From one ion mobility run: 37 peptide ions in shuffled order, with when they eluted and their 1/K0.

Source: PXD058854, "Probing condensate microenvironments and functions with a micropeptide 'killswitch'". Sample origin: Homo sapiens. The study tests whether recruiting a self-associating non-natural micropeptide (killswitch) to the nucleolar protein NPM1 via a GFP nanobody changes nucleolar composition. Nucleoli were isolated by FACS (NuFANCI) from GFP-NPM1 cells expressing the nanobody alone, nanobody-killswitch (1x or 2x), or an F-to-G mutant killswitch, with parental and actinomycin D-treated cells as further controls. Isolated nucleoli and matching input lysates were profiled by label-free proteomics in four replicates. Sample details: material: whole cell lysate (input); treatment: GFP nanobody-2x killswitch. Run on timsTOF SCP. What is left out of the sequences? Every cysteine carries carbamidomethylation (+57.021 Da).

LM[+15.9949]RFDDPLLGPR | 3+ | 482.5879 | 35.5 min | 0.785
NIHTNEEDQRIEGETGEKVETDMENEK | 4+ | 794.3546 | 23.2 min | 1.001
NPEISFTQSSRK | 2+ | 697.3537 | 20.1 min | 0.994
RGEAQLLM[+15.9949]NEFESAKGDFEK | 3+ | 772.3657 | 43.3 min | 0.974
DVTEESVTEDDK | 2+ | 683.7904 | 15.9 min | 0.951
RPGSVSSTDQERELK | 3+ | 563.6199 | 12.0 min | 0.869
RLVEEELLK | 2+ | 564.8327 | 27.4 min | 0.900
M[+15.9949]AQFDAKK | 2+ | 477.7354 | 12.6 min | 0.807
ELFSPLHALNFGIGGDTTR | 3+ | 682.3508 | 52.4 min | 0.869
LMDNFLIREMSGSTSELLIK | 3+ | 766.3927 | 55.7 min | 0.933
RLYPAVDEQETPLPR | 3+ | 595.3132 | 30.7 min | 0.904
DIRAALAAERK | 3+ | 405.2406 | 20.7 min | 0.727
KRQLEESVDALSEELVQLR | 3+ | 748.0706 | 46.1 min | 0.905
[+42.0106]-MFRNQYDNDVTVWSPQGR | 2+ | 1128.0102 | 44.0 min | 1.250
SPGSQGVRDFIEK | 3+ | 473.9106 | 24.1 min | 0.788
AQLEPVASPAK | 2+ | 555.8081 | 19.6 min | 0.869
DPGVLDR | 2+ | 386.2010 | 16.8 min | 0.742
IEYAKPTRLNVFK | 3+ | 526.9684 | 28.2 min | 0.840
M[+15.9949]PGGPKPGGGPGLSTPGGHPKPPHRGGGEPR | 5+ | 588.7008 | 15.3 min | 0.914
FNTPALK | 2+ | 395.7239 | 23.4 min | 0.734
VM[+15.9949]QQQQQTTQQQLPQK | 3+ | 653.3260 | 15.4 min | 0.889
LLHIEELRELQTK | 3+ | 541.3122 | 35.0 min | 0.836
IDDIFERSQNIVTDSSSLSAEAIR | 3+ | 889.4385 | 45.5 min | 1.041
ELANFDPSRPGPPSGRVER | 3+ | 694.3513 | 25.0 min | 0.888
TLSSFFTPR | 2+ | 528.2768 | 38.4 min | 0.874
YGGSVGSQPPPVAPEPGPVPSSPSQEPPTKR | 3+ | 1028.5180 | 28.9 min | 1.036
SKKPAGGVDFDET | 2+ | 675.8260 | 17.6 min | 0.958
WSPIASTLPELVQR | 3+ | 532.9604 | 49.6 min | 0.768
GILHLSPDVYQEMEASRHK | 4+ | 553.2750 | 35.7 min | 0.801
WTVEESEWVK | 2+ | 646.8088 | 36.5 min | 0.934
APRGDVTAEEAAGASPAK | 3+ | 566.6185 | 15.1 min | 0.888
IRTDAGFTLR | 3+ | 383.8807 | 25.5 min | 0.719
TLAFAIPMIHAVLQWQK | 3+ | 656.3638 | 61.6 min | 0.901
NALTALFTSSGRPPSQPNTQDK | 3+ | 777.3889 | 40.4 min | 0.966
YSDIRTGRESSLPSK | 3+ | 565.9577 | 15.2 min | 0.818
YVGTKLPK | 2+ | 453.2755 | 14.9 min | 0.825
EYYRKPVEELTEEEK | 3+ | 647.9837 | 22.5 min | 0.884